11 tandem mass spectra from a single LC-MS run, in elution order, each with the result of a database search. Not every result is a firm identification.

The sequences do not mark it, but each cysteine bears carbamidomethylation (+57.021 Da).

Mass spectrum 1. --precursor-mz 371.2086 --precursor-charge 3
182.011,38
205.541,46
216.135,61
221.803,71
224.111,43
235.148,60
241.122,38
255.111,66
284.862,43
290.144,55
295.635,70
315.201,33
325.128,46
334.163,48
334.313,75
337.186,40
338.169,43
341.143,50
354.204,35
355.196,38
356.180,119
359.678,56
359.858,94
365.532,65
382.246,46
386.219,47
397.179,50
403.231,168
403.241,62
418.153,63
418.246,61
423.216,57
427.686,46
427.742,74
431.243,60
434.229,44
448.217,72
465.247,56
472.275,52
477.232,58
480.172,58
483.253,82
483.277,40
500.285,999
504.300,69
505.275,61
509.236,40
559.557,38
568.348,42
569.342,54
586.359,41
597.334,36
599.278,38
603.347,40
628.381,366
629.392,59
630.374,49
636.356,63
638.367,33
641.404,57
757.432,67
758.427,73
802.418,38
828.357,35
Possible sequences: {"KEPEKPIDR": "99%"}
Mods: none
Intensity explained: 42%
Species: Homo sapiens
Marked peaks:
| m/z | ion |
|---|---|
| 290.14 | y2 |
| 403.23 | y3 |
| 500.29 | y4 |
| 628.38 | y5 |
| 757.43 | y6 |
| 427.74 | y7++ |
| 355.20 | b3 |
| 483.25 | y4-NH3 |
| 241.12 | b2-NH3 |
| 337.19 | b3-H2O |
| 338.17 | b3-NH3 |
| 365.53 | precursor-NH3+++ |

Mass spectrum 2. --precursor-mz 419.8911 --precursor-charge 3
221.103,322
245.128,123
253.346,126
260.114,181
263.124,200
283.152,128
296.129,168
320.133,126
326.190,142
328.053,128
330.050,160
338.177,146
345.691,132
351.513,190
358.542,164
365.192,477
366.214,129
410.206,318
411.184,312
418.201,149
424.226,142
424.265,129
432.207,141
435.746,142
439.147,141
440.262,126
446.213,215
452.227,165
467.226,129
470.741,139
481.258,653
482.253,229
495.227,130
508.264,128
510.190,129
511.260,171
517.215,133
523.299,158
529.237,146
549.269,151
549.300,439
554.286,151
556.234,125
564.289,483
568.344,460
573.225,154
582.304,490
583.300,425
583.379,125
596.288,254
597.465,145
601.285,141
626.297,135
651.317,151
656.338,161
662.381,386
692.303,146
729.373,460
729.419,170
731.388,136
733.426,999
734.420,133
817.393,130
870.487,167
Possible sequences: {"TSAQHALTSVSR": "90%"}
Mods: none
Intensity explained: 20%
Species: Homo sapiens
Marked peaks:
| m/z | ion |
|---|---|
| 549.30 | y5 |
| 662.38 | y6 |
| 733.43 | y7 |
| 870.49 | y8 |
| 435.75 | y8++ |
| 263.12 | b5++ |
| 596.29 | b6 |
| 245.13 | y2-NH3 |

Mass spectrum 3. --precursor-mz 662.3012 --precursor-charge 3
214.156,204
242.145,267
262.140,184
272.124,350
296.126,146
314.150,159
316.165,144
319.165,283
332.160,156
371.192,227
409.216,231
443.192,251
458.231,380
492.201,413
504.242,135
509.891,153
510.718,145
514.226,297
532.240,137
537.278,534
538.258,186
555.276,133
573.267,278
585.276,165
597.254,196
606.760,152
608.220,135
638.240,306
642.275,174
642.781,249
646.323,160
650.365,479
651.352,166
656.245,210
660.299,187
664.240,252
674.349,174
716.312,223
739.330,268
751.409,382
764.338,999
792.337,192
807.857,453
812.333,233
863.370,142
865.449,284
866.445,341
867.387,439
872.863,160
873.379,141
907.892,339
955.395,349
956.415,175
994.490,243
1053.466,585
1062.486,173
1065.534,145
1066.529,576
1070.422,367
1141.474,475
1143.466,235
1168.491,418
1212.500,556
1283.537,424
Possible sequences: no peptide assigned
Seems to contain ions of: EEAENTLQSFR/2 at m/z 662.30, with y3 409.22, y4 537.28, y5 650.37, y6 751.41, y7 865.45, y8 994.49, y9 1065.53

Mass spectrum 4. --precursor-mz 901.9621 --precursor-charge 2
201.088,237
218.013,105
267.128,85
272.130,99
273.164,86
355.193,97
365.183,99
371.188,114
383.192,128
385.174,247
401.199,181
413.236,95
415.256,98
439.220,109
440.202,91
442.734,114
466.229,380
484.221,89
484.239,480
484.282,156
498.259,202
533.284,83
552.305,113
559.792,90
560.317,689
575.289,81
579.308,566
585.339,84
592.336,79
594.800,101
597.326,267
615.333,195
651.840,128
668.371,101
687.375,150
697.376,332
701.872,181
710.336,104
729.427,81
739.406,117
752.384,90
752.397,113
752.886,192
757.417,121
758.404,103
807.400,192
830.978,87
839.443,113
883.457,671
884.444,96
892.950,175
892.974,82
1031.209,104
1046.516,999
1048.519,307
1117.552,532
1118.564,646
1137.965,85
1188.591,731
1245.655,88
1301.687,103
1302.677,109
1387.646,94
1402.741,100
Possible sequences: {"EAVTTIAAYWHGTQVR": "99%"}
Mods: none
Intensity explained: 57%
Species: Homo sapiens
Marked peaks:
| m/z | ion |
|---|---|
| 560.32 | y5 |
| 697.38 | y6 |
| 883.46 | y7 |
| 1046.52 | y8 |
| 1117.55 | y9 |
| 1188.59 | y10 |
| 594.80 | y10++ |
| 1301.69 | y11 |
| 1402.74 | y12 |
| 701.87 | y12++ |
| 752.38 | y13++ |
| 201.09 | b2 |
| 401.20 | b4 |
| 615.33 | b6 |
| 757.42 | b8 |
| 383.19 | b4-H2O |
| 484.24 | b5-H2O |
| 597.33 | b6-H2O |
| 668.37 | b7-H2O |
| 739.41 | b8-H2O |
| 892.95 | precursor-H2O++ |
| 415.26 | int. VTTI |
| 1118.56 | y9 isotope |

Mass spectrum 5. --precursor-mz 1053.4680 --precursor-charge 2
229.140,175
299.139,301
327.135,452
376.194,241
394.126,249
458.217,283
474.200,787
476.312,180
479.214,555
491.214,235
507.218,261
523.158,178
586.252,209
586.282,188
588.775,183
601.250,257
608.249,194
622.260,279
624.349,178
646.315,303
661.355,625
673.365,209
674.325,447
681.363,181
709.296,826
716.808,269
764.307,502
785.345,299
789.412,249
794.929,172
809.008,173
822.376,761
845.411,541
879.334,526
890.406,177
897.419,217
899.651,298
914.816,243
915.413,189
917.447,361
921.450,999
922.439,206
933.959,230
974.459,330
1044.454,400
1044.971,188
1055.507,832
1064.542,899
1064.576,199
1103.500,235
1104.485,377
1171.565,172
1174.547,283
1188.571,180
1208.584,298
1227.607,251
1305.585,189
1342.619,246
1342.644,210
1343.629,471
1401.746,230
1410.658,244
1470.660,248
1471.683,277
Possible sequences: {"YYFLSEEAEEGDELQQR": "99%"}
Mods: none
Intensity explained: 26%
Species: Homo sapiens
Marked peaks:
| m/z | ion |
|---|---|
| 673.37 | y5 |
| 845.41 | y7 |
| 974.46 | y8 |
| 1103.50 | y9 |
| 1174.55 | y10 |
| 716.81 | y12++ |
| 890.41 | y15++ |
| 327.14 | b2 |
| 474.20 | b3 |
| 674.33 | b5 |
| 479.21 | y8-NH3++ |
| 785.35 | b6-H2O |
| 299.14 | a2 |
| 1044.45 | precursor-H2O++ |
| 1044.97 | precursor-NH3++ |

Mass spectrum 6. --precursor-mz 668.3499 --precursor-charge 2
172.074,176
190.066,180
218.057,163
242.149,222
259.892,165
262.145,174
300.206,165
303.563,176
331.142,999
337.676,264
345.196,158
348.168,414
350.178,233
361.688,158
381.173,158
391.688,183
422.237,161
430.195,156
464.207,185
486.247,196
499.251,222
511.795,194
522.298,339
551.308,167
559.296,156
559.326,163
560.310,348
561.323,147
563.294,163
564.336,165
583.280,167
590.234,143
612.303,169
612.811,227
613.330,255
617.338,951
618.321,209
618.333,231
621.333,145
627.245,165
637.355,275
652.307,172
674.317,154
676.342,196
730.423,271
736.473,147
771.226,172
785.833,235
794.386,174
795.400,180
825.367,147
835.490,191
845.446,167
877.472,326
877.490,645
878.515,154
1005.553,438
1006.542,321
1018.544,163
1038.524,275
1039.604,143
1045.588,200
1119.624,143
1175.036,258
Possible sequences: {"CGLQFLGNIASR": "99%"}
Mods: only the fixed ones
Intensity explained: 28%
Species: Homo sapiens
Marked peaks:
| m/z | ion |
|---|---|
| 560.31 | y5 |
| 617.34 | y6 |
| 730.42 | y7 |
| 877.49 | y8 |
| 1005.55 | y9 |
| 218.06 | b2 |
| 331.14 | b3 |
| 551.31 | y10-NH3++ |
| 190.07 | a2 |

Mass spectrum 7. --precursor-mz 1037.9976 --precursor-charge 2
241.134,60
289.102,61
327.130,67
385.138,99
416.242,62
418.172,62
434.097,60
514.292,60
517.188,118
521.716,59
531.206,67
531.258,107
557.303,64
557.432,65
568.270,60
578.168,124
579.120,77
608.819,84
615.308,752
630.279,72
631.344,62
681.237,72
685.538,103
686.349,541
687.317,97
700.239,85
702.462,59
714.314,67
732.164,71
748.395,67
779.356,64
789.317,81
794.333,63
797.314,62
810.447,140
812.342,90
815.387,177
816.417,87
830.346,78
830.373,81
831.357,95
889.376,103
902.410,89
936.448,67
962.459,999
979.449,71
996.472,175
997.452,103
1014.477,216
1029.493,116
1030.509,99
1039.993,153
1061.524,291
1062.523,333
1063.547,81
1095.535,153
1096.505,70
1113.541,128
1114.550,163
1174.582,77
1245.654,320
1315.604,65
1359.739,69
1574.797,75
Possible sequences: {"AEDNADTLALVFEAPNQEK": "90%"}
Mods: none
Intensity explained: 59%
Species: Homo sapiens
Marked peaks:
| m/z | ion |
|---|---|
| 615.31 | y5 |
| 686.35 | y6 |
| 815.39 | y7 |
| 962.46 | y8 |
| 1061.52 | y9 |
| 531.26 | y9++ |
| 1245.65 | y11 |
| 1574.80 | y14 |
| 830.35 | b8 |
| 1014.48 | b10 |
| 1113.54 | b11 |
| 700.24 | b7-NH3 |
| 812.34 | b8-H2O |
| 996.47 | b10-H2O |
| 997.45 | b10-NH3 |
| 1095.54 | b11-H2O |
| 1096.51 | b11-NH3 |
| 1029.49 | precursor-NH3++ |
| 1062.52 | y9 isotope |
| 1114.55 | b11 isotope |

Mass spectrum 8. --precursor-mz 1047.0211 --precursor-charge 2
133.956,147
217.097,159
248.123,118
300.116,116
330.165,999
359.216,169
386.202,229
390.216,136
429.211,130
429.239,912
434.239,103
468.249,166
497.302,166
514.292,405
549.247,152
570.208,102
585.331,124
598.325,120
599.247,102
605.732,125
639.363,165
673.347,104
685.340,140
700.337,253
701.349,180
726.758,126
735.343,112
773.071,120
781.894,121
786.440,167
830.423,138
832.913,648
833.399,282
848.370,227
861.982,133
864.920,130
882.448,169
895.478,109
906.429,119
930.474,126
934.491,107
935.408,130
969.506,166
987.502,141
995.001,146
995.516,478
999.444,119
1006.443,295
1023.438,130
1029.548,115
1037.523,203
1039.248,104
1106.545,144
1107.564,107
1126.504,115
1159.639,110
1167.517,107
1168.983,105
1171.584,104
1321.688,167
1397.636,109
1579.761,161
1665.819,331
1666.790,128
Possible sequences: {"SEIVPLFTSLASDEQDSVR": "90%"}
Mods: none
Intensity explained: 33%
Species: Homo sapiens
Marked peaks:
| m/z | ion |
|---|---|
| 848.37 | y7 |
| 935.41 | y8 |
| 1006.44 | y9 |
| 832.91 | y15++ |
| 882.45 | y16++ |
| 330.17 | b3 |
| 429.24 | b4 |
| 639.36 | b6 |
| 786.44 | b7 |
| 930.47 | y17-NH3++ |
| 995.00 | y18-NH3++ |

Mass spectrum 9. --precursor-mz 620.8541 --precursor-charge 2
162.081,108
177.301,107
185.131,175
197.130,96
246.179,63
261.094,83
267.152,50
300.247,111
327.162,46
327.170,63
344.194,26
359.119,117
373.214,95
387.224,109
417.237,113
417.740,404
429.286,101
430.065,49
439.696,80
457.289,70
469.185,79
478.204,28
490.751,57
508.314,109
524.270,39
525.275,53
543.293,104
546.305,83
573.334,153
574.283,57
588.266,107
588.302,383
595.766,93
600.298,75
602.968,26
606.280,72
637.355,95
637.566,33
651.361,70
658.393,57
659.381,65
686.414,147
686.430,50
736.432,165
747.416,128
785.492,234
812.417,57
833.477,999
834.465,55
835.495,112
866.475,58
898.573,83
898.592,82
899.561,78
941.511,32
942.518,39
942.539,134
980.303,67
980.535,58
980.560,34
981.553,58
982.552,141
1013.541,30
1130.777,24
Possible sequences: {"LFFPVIYDVK": "99%"}
Mods: none
Intensity explained: 29%
Species: Homo sapiens
Marked peaks:
| m/z | ion |
|---|---|
| 246.18 | y2 |
| 524.27 | y4 |
| 637.36 | y5 |
| 736.43 | y6 |
| 833.48 | y7 |
| 417.24 | y7++ |
| 980.54 | y8 |
| 344.19 | int. FPV |
| 588.30 | int. PVIYD |

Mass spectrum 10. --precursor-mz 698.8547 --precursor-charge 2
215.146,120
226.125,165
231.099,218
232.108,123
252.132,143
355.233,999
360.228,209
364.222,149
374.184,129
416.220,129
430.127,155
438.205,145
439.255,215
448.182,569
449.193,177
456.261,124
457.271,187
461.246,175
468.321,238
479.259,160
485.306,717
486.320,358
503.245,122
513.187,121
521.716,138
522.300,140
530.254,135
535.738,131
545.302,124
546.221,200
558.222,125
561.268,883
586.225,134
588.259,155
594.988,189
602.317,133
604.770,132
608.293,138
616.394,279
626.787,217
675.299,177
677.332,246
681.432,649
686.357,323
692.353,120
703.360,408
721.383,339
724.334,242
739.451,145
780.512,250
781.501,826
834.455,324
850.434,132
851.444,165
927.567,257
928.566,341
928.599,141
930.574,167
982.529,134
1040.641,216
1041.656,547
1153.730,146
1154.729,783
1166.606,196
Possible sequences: {"LELTTYLFGQDP": "90%"}
Mods: none
Intensity explained: 13%
Species: Homo sapiens
Marked peaks:
| m/z | ion |
|---|---|
| 231.10 | y2 |
| 457.27 | b4 |
| 721.38 | b6 |
| 834.46 | b7 |
| 1166.61 | b10 |
| 546.22 | y5-NH3 |
| 439.26 | b4-H2O |
| 703.36 | b6-H2O |

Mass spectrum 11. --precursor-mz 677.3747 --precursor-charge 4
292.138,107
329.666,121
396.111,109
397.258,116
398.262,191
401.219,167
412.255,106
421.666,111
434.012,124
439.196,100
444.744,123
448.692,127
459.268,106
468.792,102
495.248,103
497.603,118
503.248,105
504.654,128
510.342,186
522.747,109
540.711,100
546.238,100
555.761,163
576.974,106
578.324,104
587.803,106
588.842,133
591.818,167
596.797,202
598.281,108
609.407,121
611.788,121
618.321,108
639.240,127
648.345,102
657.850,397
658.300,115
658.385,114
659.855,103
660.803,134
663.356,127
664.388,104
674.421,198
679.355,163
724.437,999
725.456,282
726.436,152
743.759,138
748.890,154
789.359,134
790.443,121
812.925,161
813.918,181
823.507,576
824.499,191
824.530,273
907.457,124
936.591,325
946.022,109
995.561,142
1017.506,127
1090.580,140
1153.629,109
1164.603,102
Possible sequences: {"QAVYQQVYRPVYFQLVDVLLHK": "90%"}
Mods: none
Intensity explained: 32%
Species: Homo sapiens
Marked peaks:
| m/z | ion |
|---|---|
| 397.26 | y3 |
| 510.34 | y4 |
| 609.41 | y5 |
| 724.44 | y6 |
| 823.51 | y7 |
| 412.26 | y7++ |
| 936.59 | y8 |
| 468.79 | y8++ |
| 657.85 | b11-H2O++ |
| 812.93 | b13-H2O++ |
| 1090.58 | b18-NH3++ |
| 439.20 | int. YFQ |

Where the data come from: Organism: Homo sapiens. Protease for the digest: trypsin.